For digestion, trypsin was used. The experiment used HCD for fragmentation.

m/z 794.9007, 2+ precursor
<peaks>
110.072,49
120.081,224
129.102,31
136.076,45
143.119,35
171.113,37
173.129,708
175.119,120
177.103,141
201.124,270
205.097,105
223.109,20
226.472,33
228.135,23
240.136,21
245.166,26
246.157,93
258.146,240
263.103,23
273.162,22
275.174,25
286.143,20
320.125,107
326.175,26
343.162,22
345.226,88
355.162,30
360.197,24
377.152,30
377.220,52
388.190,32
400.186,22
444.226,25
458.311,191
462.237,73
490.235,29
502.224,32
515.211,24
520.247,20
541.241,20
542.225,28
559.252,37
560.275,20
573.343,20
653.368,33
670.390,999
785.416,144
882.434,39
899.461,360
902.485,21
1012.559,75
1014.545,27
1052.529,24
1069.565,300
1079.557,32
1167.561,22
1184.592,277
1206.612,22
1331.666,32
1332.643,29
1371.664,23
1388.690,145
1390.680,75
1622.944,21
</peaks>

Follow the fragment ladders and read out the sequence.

The neutral mass calculated from the precursor m/z 794.9007 and charge 2+ is 1587.787 Da.

y series, C-terminal end first, starting from the mass of water plus a proton (19.018):
y1 175.119: +156.101 = R
y2 246.157: +71.038 = A
y3 345.226: +99.069 = V
y4 458.311: +113.085 = L/I
y5 573.343: +115.032 = D
y6 670.390: +97.047 = P
y7 785.416: +115.026 = D
y8 899.461: +114.045 = N
y9 1012.559: +113.098 = L/I
y10 1069.565: +57.006 = G
y11 1184.592: +115.027 = D
y12 1331.666: +147.074 = F
y13 1388.690: +57.024 = G
Last y ion to MH+: 200.10 = possibly L/I + S, or T + V

Starting from a proton (1.007), the b series reads from the N-terminus:
b2 201.124: +200.117 = possibly L/I + S, or T + V
b3 258.146: +57.022 = G
b5 520.247: +262.101 = possibly D + F

Partial sequence: (200.117 Da)GFDGLNDPDLVAR. Each L may be isoleucine.

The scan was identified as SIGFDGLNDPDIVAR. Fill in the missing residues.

200.117 Da is SI, whose residues add up to 200.116.
Calculated mass 1587.789 Da; observed 1587.787 Da.

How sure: 99%
Ion assignments:
imm(F): 120.081
internal IG-CO: 143.119
internal IG: 171.113
a2: 173.129
y1: 175.119
internal GF-CO: 177.103
b2: 201.124
internal GF: 205.097
internal LN: 228.135
b3-H2O: 240.136
y2: 246.157
b3: 258.146
internal FD: 263.103
internal DGL: 286.143
internal GFD: 320.125
internal PDI: 326.175
internal LND: 343.162
y3: 345.226
internal DGLN: 400.186
y4: 458.311
b5: 520.247
b6-H2O: 559.252
y5: 573.343
y6-NH3: 653.368
y6: 670.390
y7: 785.416
y8-NH3: 882.434
y8: 899.461
y9: 1012.559
y10-NH3: 1052.529
y10: 1069.565
y11-NH3: 1167.561
y11: 1184.592
y12: 1331.666
y13-NH3: 1371.664
y13: 1388.690